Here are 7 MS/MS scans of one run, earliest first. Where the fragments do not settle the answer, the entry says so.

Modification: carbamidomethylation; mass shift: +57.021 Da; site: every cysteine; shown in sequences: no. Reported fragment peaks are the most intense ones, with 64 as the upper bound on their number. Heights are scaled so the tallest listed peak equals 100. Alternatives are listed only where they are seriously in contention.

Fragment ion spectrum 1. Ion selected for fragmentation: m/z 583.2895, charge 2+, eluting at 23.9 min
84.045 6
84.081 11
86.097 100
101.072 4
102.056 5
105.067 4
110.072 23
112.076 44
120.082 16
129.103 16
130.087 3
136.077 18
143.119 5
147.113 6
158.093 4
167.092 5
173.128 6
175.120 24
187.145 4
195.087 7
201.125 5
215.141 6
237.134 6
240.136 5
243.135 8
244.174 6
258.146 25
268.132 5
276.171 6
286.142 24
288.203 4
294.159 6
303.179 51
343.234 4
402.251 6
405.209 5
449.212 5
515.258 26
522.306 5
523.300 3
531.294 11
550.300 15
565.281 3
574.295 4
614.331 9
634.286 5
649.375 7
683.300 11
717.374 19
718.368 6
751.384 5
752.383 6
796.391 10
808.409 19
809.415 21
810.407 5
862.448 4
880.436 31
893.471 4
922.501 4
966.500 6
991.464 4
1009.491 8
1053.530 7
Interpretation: K(fo)EYWENLR (confidence 0.65) / (fo)-KEYWENLR (confidence 0.15)
Too few site-determining ions to place the modification firmly.
Source protein: Betaine--homocysteine S-methyltransferase 1 (BHMT, Q93088)
Peak identities for the leading candidate: y1 = 175.120 | y2 = 288.203 | y3 = 402.251 | y4 = 531.294 | y5 = 717.374 | y6 = 880.436 | y7 = 1009.491 | b2 = 286.142 | b3 = 449.212 | b7 = 991.464 | y1-NH3 = 158.093 | b2-H2O = 268.132 | a1 = 129.103 | a2 = 258.146 | precursor-H2O 2+ = 574.295 | immonium E-H2O = 84.045 | immonium L/I = 86.097 | immonium E = 102.056 | immonium Y = 136.077

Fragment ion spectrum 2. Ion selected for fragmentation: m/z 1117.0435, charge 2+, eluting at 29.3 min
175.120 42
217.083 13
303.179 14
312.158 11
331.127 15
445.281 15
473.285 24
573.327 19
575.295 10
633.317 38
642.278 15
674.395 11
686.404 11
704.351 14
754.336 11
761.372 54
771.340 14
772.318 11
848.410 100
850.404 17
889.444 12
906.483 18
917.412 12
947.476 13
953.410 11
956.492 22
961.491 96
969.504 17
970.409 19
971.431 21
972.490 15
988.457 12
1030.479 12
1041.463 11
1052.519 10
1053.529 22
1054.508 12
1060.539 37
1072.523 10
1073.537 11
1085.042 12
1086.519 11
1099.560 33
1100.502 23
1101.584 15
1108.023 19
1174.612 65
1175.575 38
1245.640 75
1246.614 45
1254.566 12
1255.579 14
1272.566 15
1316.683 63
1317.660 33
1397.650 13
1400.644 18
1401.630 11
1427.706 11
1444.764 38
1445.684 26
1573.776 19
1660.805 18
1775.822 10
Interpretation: ELSENSQ(deam)QAANVLSGACGLQR (confidence 0.65) / ELSENSQQ(deam)AANVLSGACGLQR (confidence 0.35)
Too few site-determining ions to place the modification firmly.
Source protein: Acyl-coenzyme A synthetase ACSM2A, mitochondrial (ACSM2A, Q08AH3)
Peak identities for the leading candidate: y1 = 175.120 | y2 = 303.179 | y4 = 473.285 | y5 = 633.317 | y6 = 704.351 | y7 = 761.372 | y8 = 848.410 | y9 = 961.491 | y10 = 1060.539 | y11 = 1174.612 | y12 = 1245.640 | y13 = 1316.683 | y15 = 1573.776 | y16 = 1660.805 | y20 2+ = 1052.519 | b12 = 1272.566 | y14-NH3 = 1427.706 | b3-H2O = 312.158 | b6-H2O = 642.278 | b9-H2O = 970.409 | b10-H2O = 1041.463 | b12-H2O = 1254.566 | precursor-H2O 2+ = 1108.023 | internal SE = 217.083 | internal SEN = 331.127 | b12-H2O isotope = 1255.579

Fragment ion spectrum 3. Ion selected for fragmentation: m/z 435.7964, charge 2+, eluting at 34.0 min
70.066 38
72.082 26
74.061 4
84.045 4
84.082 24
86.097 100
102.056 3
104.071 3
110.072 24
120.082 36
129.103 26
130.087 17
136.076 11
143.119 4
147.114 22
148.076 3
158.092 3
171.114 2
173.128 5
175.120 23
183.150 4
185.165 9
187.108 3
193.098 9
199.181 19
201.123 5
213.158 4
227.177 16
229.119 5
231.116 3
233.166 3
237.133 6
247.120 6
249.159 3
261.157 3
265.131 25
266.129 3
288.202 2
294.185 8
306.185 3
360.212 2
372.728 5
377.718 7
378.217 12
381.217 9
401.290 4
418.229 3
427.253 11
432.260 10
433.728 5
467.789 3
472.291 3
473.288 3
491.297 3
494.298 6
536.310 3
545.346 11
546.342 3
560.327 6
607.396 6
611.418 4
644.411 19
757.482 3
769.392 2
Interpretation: ILVKNK(fo)K (confidence 0.40) / ILVK(fo)NKK (confidence 0.35) / ILVIGLSR (confidence 0.15)
Peak identities for the leading candidate: y1 = 147.114 | y4 = 545.346 | y5 = 644.411 | y6 = 757.482 | b2 = 227.177 | y1-H2O = 129.103 | y1-NH3 = 130.087 | a2 = 199.181 | immonium V = 72.082 | immonium K-NH3 = 84.082 | immonium L/I = 86.097

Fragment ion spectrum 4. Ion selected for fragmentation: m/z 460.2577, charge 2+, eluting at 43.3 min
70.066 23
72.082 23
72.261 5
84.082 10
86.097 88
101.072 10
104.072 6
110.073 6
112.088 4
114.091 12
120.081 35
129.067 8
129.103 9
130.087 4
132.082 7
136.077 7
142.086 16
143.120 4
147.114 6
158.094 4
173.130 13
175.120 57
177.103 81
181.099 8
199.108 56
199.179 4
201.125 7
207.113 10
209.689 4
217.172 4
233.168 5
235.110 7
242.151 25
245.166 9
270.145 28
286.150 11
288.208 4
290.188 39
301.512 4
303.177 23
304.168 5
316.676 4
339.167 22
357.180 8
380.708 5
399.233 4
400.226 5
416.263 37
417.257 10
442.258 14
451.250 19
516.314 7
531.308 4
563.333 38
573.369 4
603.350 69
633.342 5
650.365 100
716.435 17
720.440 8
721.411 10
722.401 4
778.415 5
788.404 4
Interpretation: (fo)-IGASFLQR (confidence 0.90)
Mass error: +9.3 ppm
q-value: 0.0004
Source protein: Aspartate aminotransferase, mitochondrial (GOT2, P00505)
Peak identities: y1 = 175.120 | y2 = 303.177 | y3 = 416.263 | y4 = 563.333 | y5 = 650.365 | y6 = 721.411 | y7 = 778.415 | b1 = 142.086 | b2 = 199.108 | b3 = 270.145 | b4 = 357.180 | y1-NH3 = 158.094 | y2-NH3 = 286.150 | y3-NH3 = 399.233 | y5-NH3 = 633.342 | y5-H2O 2+ = 316.676 | y7-H2O 2+ = 380.708 | b2-H2O = 181.099 | b4-H2O = 339.167 | a1 = 114.091 | a3 = 242.151 | precursor-H2O 2+ = 451.250 | internal GA = 129.067 | internal SF-CO = 207.113 | internal SF = 235.110 | immonium L/I = 86.097 | immonium Q = 101.072 | immonium R-NH3 = 112.088 | immonium F = 120.081

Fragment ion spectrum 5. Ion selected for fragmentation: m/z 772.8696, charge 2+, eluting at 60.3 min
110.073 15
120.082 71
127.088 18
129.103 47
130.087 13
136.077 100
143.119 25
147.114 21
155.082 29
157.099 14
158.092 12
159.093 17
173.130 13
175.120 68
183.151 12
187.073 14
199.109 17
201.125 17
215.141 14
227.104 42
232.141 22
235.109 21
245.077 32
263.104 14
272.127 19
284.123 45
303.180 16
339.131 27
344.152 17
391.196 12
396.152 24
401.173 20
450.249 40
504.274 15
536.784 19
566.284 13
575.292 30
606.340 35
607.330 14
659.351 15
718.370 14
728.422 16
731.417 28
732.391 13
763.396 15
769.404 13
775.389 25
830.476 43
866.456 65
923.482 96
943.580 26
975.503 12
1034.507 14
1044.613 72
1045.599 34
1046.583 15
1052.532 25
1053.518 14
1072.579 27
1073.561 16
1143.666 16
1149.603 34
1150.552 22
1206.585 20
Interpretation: (fo)-FYGPEGPYGVFAGR (confidence 0.85)
Mass error: +9.7 ppm
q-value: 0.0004
Source protein: Membrane-associated progesterone receptor component 1 (PGRMC1, O00264)
Peak identities: y1 = 175.120 | y2 = 232.141 | y3 = 303.180 | y4 = 450.249 | y6 = 606.340 | y7 = 769.404 | y8 = 866.456 | y9 = 923.482 | y10 = 1052.532 | y11 2+ = 575.292 | y12 = 1206.585 | y1-NH3 = 158.092 | y10-H2O = 1034.507 | y11-H2O 2+ = 566.284 | internal GP-CO = 127.088 | internal GV-CO = 129.103 | internal GP = 155.082 | internal GV = 157.099 | internal EG = 187.073 | internal PE-CO = 199.109 | internal PE = 227.104 | internal GPE = 284.123 | immonium F = 120.082 | immonium Y = 136.077

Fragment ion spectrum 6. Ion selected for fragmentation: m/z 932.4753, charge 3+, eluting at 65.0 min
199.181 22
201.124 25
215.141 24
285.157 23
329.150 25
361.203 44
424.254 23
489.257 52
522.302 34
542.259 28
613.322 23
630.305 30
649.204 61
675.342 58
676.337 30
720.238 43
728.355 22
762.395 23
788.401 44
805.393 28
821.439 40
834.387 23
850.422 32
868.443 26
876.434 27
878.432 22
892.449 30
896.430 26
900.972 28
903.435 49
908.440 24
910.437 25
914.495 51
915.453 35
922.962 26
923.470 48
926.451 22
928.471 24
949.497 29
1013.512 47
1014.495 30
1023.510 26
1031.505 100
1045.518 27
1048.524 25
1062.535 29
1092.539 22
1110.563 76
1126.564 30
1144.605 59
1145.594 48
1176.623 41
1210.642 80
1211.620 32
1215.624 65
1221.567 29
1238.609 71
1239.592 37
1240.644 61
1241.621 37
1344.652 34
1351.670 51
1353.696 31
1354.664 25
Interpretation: VSPETVDSVIM(ox)GNVLQSS(fo)SDAIYLAR (confidence 0.20) / VSPETVDSVIM(ox)GNVLQSSS(fo)DAIYLAR (confidence 0.20)
Too few site-determining ions to place the modification firmly.
Peak identities for the leading candidate: y4 = 522.302 | y7 = 821.439 | y9 = 1023.510 | y10 = 1110.563 | y11 = 1238.609 | y12 = 1351.670 | y12 2+ = 676.337 | b6 = 613.322 | b7 = 728.355 | y10-H2O = 1092.539 | y11-NH3 = 1221.567 | y16-NH3 2+ = 876.434 | b9-H2O = 896.430 | precursor-H2O 3+ = 926.451

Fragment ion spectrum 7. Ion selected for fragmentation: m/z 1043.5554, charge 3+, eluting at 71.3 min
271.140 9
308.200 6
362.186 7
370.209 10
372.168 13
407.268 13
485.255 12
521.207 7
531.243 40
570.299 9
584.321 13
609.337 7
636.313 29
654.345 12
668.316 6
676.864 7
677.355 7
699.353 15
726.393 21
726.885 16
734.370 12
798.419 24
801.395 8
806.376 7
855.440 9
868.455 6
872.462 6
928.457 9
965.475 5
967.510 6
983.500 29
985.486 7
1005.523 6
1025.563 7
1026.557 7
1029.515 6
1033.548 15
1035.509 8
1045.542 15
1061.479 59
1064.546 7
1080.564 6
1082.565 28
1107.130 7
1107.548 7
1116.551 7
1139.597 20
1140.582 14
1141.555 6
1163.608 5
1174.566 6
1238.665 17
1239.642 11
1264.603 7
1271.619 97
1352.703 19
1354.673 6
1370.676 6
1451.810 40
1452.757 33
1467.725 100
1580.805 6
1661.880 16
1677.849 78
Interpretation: YAHLVDVGQVGVNVPIPVPLPM(diox)FSFTGSR (confidence 0.90)
Mass error: +8.9 ppm
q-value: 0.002
Source protein: Methylmalonate-semialdehyde/malonate-semialdehyde dehydrogenase [acylating], mitochondrial (ALDH6A1, Q02252)
Peak identities: y7 = 801.395 | y9 = 1061.479 | y9 2+ = 531.243 | y10 = 1174.566 | y11 = 1271.619 | y11 2+ = 636.313 | y12 = 1370.676 | y13 = 1467.725 | y13 2+ = 734.370 | y14 = 1580.805 | b3 = 372.168 | b4 = 485.255 | b5 = 584.321 | b6 = 699.353 | b7 = 798.419 | b8 = 855.440 | b9 = 983.500 | b10 = 1082.565 | b11 = 1139.597 | b11 2+ = 570.299 | b12 = 1238.665 | b13 = 1352.703 | b13 2+ = 676.864 | b14 2+ = 726.393 | b9-H2O = 965.475 | b10-H2O = 1064.546 | internal GVN = 271.140 | internal PIP = 308.200 | internal VGVN = 370.209 | internal VPIP = 407.268

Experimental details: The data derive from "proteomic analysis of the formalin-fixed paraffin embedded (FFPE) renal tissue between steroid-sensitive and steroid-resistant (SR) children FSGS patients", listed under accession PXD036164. The origin of the sample is Homo sapiens. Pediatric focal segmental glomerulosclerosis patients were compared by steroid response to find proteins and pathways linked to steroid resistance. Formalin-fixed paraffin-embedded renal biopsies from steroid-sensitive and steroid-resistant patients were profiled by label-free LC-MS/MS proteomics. FFPE sections deparaffinized (xylene, ethanol series), lysed/reduced/alkylated at 99°C, trypsin digested, C18 desalted; EASY-nLC 1200 C18 75 min gradient on Q Exactive HF-X, DDA, HCD. Sample details: material: kidney biopsy, formalin-fixed paraffin-embedded; clinical group: focal segmental glomerulosclerosis (children). The peptides result from digestion with trypsin. Note that fragmentation was by HCD.